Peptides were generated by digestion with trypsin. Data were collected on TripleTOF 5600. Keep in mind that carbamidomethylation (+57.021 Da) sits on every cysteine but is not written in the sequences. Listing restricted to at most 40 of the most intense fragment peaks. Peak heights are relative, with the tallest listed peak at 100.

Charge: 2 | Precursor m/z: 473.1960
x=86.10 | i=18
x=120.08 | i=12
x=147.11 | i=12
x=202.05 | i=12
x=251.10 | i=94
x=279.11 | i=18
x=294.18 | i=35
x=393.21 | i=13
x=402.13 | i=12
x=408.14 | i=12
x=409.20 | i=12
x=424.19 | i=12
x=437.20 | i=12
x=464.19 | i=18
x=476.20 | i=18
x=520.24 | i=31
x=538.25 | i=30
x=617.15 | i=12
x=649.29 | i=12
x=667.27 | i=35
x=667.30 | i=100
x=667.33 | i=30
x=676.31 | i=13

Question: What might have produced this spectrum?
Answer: {"DYEEDFK": "95%"}

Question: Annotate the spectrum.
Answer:
294.18 → y2 +FK
409.20 → y3 +D
538.25 → y4 +E
667.30 → y5 +E
408.14 → b3 +DYE
520.24 → y4-H2O
649.29 → y5-H2O
251.10 → a2
464.19 → p-H2O++
120.08 → immonium F